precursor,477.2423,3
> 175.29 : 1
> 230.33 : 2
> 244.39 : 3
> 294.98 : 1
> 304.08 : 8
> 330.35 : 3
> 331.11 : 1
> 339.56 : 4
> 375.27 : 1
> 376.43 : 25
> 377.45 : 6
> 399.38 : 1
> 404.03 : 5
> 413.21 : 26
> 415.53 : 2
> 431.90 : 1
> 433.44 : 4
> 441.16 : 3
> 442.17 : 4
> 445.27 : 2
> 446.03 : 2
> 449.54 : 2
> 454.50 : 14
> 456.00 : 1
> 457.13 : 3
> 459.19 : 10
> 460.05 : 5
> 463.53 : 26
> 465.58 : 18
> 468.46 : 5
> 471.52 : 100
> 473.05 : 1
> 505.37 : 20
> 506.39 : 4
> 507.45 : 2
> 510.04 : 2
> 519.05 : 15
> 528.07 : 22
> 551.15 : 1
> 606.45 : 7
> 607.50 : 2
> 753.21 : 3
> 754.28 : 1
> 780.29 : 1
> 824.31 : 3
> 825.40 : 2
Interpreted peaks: y1 +K(+229.16) 376.43 | y2 +E 505.37 | y3 +T 606.45 | b8 753.21 | b9 +A 824.31 | b10++ +T 463.53 | b11++ +E 528.07 | b10-H2O++ 454.50 | b11-H2O++ 519.05 | precursor-H2O+++ 471.52 | y2 13C 506.39 | y3 13C 607.50 | b8 13C 754.28 | b9 13C 825.40
What it could be:
1) SSHSGPAEATEK(+229.16) (confidence 0.99)
Calculated monoisotopic mass: 1428.7048 Da
Precursor mass error: +0.2 ppm
Cleavages seen: 4 of 11
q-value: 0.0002
Protein match: C-type mannose receptor 2 (Mrc2, Q64449)
Location: 1454-1465
Species: Mus musculus
Order not fixed by the main ion series: S1-E8

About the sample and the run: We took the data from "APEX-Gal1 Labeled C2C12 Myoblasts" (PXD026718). Source organism: Mus musculus. The sample: strain: C2C12; material: myoblast cells; treatment: APEX-galectin-1 proximity labeling; extract: streptavidin enrichment of biotinylated proteins. Protease: trypsin. These are CID spectra acquired on Orbitrap Fusion. Fragment tolerance: 0.5 m/z.